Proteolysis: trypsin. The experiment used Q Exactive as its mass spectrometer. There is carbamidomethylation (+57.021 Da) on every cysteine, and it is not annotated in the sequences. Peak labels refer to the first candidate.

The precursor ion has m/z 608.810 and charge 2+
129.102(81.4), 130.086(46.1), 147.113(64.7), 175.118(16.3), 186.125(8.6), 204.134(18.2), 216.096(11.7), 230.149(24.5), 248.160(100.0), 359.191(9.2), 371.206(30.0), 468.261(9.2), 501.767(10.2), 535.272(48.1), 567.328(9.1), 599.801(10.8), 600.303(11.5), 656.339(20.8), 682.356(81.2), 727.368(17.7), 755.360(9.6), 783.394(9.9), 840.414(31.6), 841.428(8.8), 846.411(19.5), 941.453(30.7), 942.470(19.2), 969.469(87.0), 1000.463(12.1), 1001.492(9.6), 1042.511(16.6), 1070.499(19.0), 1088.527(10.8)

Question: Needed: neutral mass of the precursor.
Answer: 1215.605 Da, from (m/z − 1.00728) × 2.

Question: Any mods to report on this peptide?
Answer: None to report.

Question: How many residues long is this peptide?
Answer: It has 11 residues.

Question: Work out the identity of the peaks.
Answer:
248.160  y2
969.469  b9
129.102  y1-H2O
682.356  b6
147.113  y1
535.272  y5
130.086  y1-NH3
840.414  b8
371.206  b3
230.149  y2-H2O
846.411  y8
1070.499  b10
1042.511  a10
600.303  prec-NH3^2
599.801  prec-H2O^2
501.767  y9^2
783.394  b7
359.191  y3-H2O
468.261  b4
567.328  b5

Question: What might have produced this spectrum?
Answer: VDRPVDTGETK
Certainty: 99%

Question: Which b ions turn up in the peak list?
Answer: b3, b4, b5, b6, b7, b8, b9 and b10.